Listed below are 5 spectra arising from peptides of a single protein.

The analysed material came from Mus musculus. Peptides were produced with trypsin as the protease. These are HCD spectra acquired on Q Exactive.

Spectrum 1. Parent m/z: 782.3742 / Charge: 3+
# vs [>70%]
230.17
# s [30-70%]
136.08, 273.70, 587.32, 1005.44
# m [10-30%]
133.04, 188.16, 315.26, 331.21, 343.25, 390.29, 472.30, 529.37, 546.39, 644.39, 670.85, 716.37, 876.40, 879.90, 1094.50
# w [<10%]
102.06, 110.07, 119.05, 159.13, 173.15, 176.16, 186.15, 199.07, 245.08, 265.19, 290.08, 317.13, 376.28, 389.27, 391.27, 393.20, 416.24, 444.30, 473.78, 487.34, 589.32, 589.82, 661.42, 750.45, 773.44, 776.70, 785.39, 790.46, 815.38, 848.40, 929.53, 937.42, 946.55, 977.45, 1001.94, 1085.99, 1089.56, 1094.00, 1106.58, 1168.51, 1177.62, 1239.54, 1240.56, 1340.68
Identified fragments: 376.28 = y1+; 546.39 = y2+; 273.70 = y2++; 661.42 = y3+; 331.21 = y3++; 790.46 = y4+; 946.55 = y6+; 473.78 = y6++; 1106.58 = y7+; 1177.62 = y8+; 589.32 = y8++; 1340.68 = y9+; 670.85 = y9++; 815.38 = y11++; 879.90 = y12++; 937.42 = y13++; 1001.94 = y14++; 343.25 = b1+; 472.30 = b2+; 587.32 = b3+; 716.37 = b4+; 876.40 = b5+; 1005.44 = b6+; 1168.51 = b7+; 1239.54 = b8+; 529.37 = y2-NH3+; 265.19 = y2-NH3++; 644.39 = y3-NH3+; 773.44 = y4-NH3+; 929.53 = y6-NH3+; 1089.56 = y7-NH3+; 315.26 = a1+; 444.30 = a2+; 848.40 = a5+; 977.45 = a6+; 776.70 = p-NH3+++; 245.08 = ED internal; 290.08 = EC[+57.0215] internal; 317.13 = C[+57.0215]GV internal; 102.06 = imm(E); 133.04 = imm(C(cam)); 136.08 = imm(Y); 230.17 = tag ion; 589.82 = y8++ isotope
Peptide: [+229.1629]-LEDEC[+57.0215]EYAC[+57.0215]GVEDR[+14.0157]K[+229.1629]
Probability correct: 0.90
Not ruled out: nothing close

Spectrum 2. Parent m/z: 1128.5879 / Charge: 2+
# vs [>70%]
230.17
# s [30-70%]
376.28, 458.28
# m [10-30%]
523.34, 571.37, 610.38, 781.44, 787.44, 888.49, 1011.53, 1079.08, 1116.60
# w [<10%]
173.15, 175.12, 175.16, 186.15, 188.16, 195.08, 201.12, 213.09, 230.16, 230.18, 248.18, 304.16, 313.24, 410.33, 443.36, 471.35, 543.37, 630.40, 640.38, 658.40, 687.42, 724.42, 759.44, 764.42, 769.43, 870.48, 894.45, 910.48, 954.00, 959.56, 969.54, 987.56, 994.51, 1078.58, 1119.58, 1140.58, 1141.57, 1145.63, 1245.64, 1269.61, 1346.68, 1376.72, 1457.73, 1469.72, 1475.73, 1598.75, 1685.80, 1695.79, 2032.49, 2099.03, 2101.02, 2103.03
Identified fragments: 376.28 = y1+; 523.34 = y2+; 610.38 = y3+; 724.42 = y4+; 781.44 = y5+; 910.48 = y6+; 1011.53 = y7+; 1140.58 = y8+; 1269.61 = y9+; 1469.72 = y11+; 1685.80 = y13+; 458.28 = b1+; 571.37 = b2+; 658.40 = b3+; 787.44 = b4+; 888.49 = b5+; 987.56 = b6+; 1116.60 = b7+; 1245.64 = b8+; 1346.68 = b9+; 1475.73 = b10+; 764.42 = y5-NH3+; 994.51 = y7-NH3+; 640.38 = b3-H2O+; 769.43 = b4-H2O+; 870.48 = b5-H2O+; 969.54 = b6-H2O+; 1457.73 = b10-H2O+; 543.37 = a2+; 630.40 = a3+; 759.44 = a4+; 959.56 = a6+; 1119.58 = p-H2O++; 201.12 = LS internal; 230.17 = tag ion; 1141.57 = y8+ isotope
Peptide: [+229.1629]-K[+100.0160]LSETVEETEGNSFK[+229.1629]
Probability correct: 0.90
Not ruled out: nothing close

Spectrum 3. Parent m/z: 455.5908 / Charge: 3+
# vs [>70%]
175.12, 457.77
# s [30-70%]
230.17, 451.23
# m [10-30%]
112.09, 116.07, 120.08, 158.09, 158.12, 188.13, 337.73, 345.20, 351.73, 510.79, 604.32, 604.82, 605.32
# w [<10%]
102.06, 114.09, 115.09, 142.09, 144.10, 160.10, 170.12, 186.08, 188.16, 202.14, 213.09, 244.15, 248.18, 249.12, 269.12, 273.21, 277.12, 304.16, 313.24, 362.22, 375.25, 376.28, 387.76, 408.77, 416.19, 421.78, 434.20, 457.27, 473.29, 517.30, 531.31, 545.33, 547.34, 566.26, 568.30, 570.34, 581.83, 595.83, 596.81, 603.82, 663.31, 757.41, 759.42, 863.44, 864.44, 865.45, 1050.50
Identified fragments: 175.12 = y1+; 304.16 = y2+; 451.23 = y3+; 566.26 = y4+; 663.31 = y5+; 510.79 = y6++; 345.20 = b1+; 351.73 = b2++; 457.77 = b4++; 531.31 = b5++; 595.83 = b6++; 158.09 = y1-NH3+; 434.20 = y3-NH3+; 213.09 = PD internal; 249.12 = FE-CO internal; 277.12 = FE internal; 570.34 = K[+229.1629]PD internal; 102.06 = imm(E); 112.09 = imm(R-NH3); 120.08 = imm(F); 230.17 = tag ion
Peptide: [+229.1629]-DK[+229.1629]PDFER
Probability correct: 0.99
Not ruled out: nothing close

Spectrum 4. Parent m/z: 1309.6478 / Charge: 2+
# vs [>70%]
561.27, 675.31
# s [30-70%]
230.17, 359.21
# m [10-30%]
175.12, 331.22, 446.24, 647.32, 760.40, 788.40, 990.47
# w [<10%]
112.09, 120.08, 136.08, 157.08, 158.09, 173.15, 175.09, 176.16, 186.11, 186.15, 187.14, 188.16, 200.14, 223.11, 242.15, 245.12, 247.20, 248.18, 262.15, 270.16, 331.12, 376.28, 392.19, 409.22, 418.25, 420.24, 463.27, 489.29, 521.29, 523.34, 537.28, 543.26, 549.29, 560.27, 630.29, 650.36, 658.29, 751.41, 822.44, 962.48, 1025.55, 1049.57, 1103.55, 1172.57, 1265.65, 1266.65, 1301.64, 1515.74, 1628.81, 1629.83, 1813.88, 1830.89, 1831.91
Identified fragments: 175.12 = y1+; 262.15 = y2+; 409.22 = y3+; 537.28 = y4+; 650.36 = y5+; 751.41 = y6+; 822.44 = y7+; 1049.57 = y9+; 1265.65 = y11+; 1515.74 = y13+; 1830.89 = y15+; 359.21 = b1+; 446.24 = b2+; 561.27 = b3+; 675.31 = b4+; 788.40 = b5+; 990.47 = b6+; 1103.55 = b7+; 158.09 = y1-NH3+; 245.12 = y2-NH3+; 392.19 = y3-NH3+; 1813.88 = y15-NH3+; 543.26 = b3-H2O+; 658.29 = b4-NH3+; 1172.57 = b8-H2O+; 331.22 = a1+; 418.25 = a2+; 647.32 = a4+; 760.40 = a5+; 962.48 = a6+; 242.15 = LQ internal; 331.12 = SEN internal; 112.09 = imm(R-NH3); 120.08 = imm(F); 136.08 = imm(Y); 230.17 = tag ion; 1266.65 = y11+ isotope; 1831.91 = y15+ isotope
Peptide: [+229.1629]-ESDNIW[+15.9949]ISYSENIATLQFSR
Probability correct: 0.90
Not ruled out: nothing close

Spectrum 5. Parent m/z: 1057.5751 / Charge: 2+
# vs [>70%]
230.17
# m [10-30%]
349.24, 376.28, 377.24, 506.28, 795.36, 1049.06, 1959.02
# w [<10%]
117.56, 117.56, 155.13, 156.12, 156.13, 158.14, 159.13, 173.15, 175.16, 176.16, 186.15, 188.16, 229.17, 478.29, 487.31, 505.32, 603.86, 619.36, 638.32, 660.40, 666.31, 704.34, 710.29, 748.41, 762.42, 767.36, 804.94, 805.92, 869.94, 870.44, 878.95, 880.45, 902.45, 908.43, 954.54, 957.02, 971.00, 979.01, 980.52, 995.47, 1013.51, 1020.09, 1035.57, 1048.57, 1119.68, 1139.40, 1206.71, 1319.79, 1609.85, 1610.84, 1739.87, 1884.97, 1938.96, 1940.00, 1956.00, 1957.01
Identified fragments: 376.28 = y1+; 505.32 = y2+; 619.36 = y3+; 762.42 = y4+; 1119.68 = y5+; 1206.71 = y6+; 603.86 = y6++; 1319.79 = y7+; 660.40 = y7++; 804.94 = y9++; 377.24 = b1+; 506.28 = b2+; 666.31 = b3+; 795.36 = b4+; 908.43 = b5+; 995.47 = b6+; 869.94 = b10++; 487.31 = y2-H2O+; 349.24 = a1+; 478.29 = a2+; 638.32 = a3+; 767.36 = a4+; 880.45 = a5+; 1048.57 = p-H2O++; 1049.06 = p-NH3++; 230.17 = tag ion; 870.44 = b10++ isotope
Peptide: [+229.1629]-FEC[+57.0215]EISK[+229.1629]E[+14.0157]NEK[+229.1629]
Probability correct: 0.90
Not ruled out: nothing close

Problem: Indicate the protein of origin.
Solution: Titin (Ttn, A2ASS6).